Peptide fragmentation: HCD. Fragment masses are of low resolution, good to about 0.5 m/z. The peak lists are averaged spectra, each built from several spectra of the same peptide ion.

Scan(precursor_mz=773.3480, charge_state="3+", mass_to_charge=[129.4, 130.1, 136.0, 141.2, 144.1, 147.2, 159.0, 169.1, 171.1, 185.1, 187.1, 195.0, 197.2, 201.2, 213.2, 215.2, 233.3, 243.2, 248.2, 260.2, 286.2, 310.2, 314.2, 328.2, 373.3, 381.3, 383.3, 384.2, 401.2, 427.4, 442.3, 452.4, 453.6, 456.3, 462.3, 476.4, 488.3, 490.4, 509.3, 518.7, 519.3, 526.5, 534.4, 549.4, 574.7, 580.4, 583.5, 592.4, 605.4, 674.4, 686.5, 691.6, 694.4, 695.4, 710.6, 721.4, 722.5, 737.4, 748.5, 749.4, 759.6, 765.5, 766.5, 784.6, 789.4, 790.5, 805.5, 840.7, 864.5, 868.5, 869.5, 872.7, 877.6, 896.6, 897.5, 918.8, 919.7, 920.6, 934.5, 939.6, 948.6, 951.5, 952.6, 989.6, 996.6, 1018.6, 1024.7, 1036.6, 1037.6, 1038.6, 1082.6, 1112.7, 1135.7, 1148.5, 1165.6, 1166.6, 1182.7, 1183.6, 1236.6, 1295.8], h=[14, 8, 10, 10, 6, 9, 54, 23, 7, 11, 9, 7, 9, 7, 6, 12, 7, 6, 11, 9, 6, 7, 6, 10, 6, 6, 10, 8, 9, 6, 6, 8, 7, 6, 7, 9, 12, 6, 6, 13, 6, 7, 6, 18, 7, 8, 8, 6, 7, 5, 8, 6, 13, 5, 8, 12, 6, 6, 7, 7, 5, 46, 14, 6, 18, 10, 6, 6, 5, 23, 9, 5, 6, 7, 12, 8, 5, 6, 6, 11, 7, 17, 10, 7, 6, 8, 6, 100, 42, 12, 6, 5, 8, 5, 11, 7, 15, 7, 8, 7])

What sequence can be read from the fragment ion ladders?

Precursor (3+) at m/z 773.3480: neutral mass 2317.022 Da.

y ladder (C-terminus first), start = water + proton (19.018):
y1 147.2: +128.2 = K/Q
y2 248.2: +101.0 = T
y4 549.4: +301.2 = maybe D + W; order not shown
y6 721.4: +172.0 = maybe A + T, or D + G; order not shown
y7 868.5: +147.1 = F
y8 939.6: +71.1 = A
y9 1036.6: +97.0 = P
y10 1135.7: +99.1 = V
y11 1236.6: +100.9 = T
MH+ - last y ion: 1081.4 = a stretch that the mass alone does not identify

b series read N-terminus first; origin at a proton (1.007):
b? 310.2: +309.2 = a stretch that the mass alone does not identify
b? 381.3: +71.1 = A
b? 452.4: +71.1 = A
b? 509.3: +56.9 = G
b? 580.4: +71.1 = A
b? 694.4: +114.0 = N
b? 765.5: +71.1 = A
b? 951.5: +186.0 = W
b? 1082.6: +131.1 = M

Result: [gap 309.2]AAGANAWMTVPAF[gap 172.0][gap 301.2]T(K/Q), incomplete where a mass is shown.

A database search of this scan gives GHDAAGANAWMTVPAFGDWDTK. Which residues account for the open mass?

- GHD: calculated 309.107, observed 309.2
- GD: calculated 172.048, observed 172.0
- WD: calculated 301.106, observed 301.2
Total: 2317.022 Da calculated, 2317.022 Da from the precursor.

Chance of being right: 0.99
Marked peaks: 1036.6: y9; 159.0: immonium W; 765.5: b9; 1037.6: y9 13C; 868.5: y7; 549.4: y4; 951.5: b10; 766.5: b9 13C; 694.4: b8; 721.4: y6; 1165.6: b12-H2O; 939.6: y8; 248.2: y2; 383.3: b9^2; 952.6: b10 13C; 869.5: y7 13C; 147.2: y1; 476.4: b10^2; 1018.6: y9-H2O; 452.4: b5; 130.1: y1-NH3; 583.5: b12-H2O^2; 580.4: b7; 1135.7: y10; 1236.6: y11; 310.2: b3; 592.4: b12^2; 722.5: y6 13C; 381.3: b4; 509.3: b6; 1082.6: b11; 737.4: a9; 695.4: b8 13C